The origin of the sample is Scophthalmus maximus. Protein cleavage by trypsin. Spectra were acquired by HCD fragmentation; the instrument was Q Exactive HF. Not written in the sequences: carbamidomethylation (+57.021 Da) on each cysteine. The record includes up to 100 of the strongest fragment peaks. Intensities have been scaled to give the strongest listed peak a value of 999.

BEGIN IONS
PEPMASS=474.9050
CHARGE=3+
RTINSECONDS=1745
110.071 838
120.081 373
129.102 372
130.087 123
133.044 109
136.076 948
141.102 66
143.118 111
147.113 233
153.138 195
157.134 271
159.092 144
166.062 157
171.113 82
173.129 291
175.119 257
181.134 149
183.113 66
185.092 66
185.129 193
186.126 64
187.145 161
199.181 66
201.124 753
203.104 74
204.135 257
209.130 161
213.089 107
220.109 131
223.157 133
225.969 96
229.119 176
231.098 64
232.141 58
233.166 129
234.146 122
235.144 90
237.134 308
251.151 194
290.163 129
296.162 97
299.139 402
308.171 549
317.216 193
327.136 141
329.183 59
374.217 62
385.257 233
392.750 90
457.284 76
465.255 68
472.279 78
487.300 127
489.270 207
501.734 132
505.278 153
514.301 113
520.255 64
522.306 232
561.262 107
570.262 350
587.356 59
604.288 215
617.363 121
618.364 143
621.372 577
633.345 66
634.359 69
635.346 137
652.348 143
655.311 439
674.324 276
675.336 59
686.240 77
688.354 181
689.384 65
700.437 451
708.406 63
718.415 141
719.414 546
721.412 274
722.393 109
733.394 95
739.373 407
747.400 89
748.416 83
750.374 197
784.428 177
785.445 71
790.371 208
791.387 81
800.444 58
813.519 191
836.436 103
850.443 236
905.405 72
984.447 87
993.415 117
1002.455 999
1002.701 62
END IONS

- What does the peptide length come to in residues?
  Residues: 13.

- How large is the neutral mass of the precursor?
  From (m/z − 1.00728) × 3 we get 1421.693 Da.

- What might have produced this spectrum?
  IAVHPDWN(+0.98)GDLGK
How sure: firm, 99%
Also possible: -

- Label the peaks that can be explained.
  110.07: immonium H, 129.10: y(1)-H2O+, 130.09: y(1)-NH3+, 147.11: y(1)+, 157.13: a(2)+, 159.09: immonium W, 185.13: b(2)+, 186.13: y(2)-H2O+, 204.14: y(2)+, 308.17: b(6)-H2O++, 317.22: y(3)+, 489.27: y(5)+, 501.73: y(9)++, 561.26: y(10)-H2O++, 570.26: y(10)++, 604.29: y(6)+, 633.35: b(6)+, 655.31: y(12)++, 686.24: internal-PDWN(+0.98)GD, 790.37: y(7)+, 905.41: y(8)+, 984.45: y(9)-H2O+, 1002.46: y(9)+

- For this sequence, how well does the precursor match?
  Calculated m/z 474.9053 implies an error of -0.5 ppm.

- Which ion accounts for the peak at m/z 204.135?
  The peak at m/z 204.135 is the ion y(2)+, which here means the last 2 residues (GK), charge 1+.

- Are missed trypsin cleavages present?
  Missed sites: 0.